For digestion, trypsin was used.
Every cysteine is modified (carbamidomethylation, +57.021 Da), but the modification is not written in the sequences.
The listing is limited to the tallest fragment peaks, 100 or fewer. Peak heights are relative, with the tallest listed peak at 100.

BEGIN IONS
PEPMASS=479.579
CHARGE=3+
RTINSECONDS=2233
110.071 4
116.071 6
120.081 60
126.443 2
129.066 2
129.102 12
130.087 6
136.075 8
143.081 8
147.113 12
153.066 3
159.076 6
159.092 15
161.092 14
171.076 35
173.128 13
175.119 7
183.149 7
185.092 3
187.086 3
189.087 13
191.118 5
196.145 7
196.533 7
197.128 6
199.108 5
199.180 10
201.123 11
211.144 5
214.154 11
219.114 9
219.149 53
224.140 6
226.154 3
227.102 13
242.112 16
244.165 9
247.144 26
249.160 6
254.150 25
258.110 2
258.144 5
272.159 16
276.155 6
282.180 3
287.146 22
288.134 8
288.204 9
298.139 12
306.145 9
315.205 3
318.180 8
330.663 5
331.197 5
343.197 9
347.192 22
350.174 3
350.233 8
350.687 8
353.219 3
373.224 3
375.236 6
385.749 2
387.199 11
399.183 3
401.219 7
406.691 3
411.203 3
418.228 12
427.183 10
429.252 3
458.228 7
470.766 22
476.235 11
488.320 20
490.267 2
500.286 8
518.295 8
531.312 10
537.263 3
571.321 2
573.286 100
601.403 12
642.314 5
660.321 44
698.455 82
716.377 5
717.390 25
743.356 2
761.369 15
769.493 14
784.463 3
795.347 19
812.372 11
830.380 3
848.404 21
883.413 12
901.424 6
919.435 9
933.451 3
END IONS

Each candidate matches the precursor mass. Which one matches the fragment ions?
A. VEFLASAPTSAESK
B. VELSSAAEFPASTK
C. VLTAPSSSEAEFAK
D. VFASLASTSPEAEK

Candidate D. Matched b and y ions: 1 for A, 1 for B, 1 for C and 14 for D.

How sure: high
Peak identities:
- 147.11: y1+
- 276.16: y2+
- 347.19: y3+
- 476.24: y4+
- 573.29: y5+
- 287.15: y5++
- 660.32: y6+
- 330.66: y6++
- 761.37: y7+
- 848.40: y8+
- 919.44: y9+
- 247.14: b2+
- 318.18: b3+
- 518.30: b5+
- 129.10: y1-H2O+
- 130.09: y1-NH3+
- 258.14: y2-H2O+
- 458.23: y4-H2O+
- 642.31: y6-H2O+
- 743.36: y7-H2O+
- 830.38: y8-H2O+
- 901.42: y9-H2O+
- 387.20: b4-H2O+
- 500.29: b5-H2O+
- 571.32: b6-H2O+
- 219.15: a2+
- 159.08: internal AS
- 173.13: internal SL-CO
- 185.09: internal SP
- 191.12: internal FA-CO
- 199.11: internal PE-CO
- 201.12: internal SL
- 219.11: internal FA
- 227.10: internal PE
- 254.15: internal ASL-H2O
- 272.16: internal ASL
- 288.13: internal FAS-H2O
- 298.14: internal PEA
- 306.15: internal FAS
- 343.20: internal ASLA
- 427.18: internal PEAE
- 120.08: F immonium
Apparently also in the isolation window: TSAPLLISR (2+), giving y1+ 175.12, b2+ 189.09, y3+ 375.24, y4+ 488.32, y5+ 601.40, y6+ 698.46, y7+ 769.49